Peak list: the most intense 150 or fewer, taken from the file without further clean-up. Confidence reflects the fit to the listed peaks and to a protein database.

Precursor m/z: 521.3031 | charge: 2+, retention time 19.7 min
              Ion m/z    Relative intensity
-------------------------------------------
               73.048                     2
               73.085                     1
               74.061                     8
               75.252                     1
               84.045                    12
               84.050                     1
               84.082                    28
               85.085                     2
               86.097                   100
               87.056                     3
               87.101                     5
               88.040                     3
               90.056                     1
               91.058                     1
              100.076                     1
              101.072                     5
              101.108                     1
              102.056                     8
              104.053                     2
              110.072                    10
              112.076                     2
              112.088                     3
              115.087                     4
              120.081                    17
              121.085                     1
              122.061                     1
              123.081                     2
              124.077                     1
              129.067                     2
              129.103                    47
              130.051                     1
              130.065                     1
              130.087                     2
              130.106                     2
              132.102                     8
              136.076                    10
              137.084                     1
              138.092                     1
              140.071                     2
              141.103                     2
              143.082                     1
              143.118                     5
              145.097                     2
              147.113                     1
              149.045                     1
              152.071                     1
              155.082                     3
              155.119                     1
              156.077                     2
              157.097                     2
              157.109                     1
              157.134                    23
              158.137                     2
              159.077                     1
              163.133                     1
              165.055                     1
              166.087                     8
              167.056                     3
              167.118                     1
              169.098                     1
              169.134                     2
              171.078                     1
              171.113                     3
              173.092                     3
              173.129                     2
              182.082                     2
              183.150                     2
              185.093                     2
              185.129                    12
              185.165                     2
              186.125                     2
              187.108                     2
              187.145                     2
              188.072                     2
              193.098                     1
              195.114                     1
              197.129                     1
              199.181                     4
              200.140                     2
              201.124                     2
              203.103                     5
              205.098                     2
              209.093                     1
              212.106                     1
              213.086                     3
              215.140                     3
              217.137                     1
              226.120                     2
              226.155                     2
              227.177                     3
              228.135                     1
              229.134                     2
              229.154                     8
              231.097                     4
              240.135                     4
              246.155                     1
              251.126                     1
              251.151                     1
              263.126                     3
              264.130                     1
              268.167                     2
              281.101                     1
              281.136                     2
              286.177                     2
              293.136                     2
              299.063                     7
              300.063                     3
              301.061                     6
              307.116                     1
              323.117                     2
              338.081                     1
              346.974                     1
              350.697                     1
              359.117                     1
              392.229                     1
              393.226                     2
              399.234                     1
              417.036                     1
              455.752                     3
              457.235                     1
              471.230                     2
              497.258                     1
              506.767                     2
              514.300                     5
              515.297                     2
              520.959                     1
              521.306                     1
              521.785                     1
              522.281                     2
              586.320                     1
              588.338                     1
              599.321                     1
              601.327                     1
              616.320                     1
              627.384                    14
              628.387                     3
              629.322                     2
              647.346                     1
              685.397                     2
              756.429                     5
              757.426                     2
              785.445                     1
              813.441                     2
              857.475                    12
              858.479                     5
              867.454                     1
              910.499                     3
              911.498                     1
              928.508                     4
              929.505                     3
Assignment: LATEIREPL
Confidence in the match: high
Formula: C46H80N12O15; Monoisotopic mass: 1040.5866 Da; Precursor error: +4.8 ppm; Intensity explained: 43%; Backbone bonds with an ion: 7 of 8; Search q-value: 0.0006; Protein: histidine kinase (NITMOv2_0569, A0A0K2G7U8); Protein positions: 399-407; Organism: Nitrospira moscoviensis; Precursor neutral mass: 1040.592 Da; Order not fixed by the main ion series: R6-E7
Peak identities:
132.102: y1
229.154: y2
514.300: y4
627.384: y5
756.429: y6
857.475: y7
928.508: y8
185.129: b2
286.177: b3
813.441: b7
910.499: b8
455.752: b8++
167.118: b2-H2O
268.167: b3-H2O
157.134: a2
399.234: internal EIR
74.061: T immonium
84.045: E-H2O immonium
86.097: L/I immonium
102.056: E immonium
112.088: R-NH3 immonium
87.101: L/I immonium isotope
158.137: a2 isotope
628.387: y5 isotope
757.426: y6 isotope
858.479: y7 isotope
911.498: b8 isotope
929.505: y8 isotope

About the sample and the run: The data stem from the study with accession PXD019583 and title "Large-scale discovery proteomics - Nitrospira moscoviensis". The sample was taken from Nitrospira moscoviensis. Proteins were cut into peptides with chymotrypsin. Measurements were performed with Q Exactive as the instrument.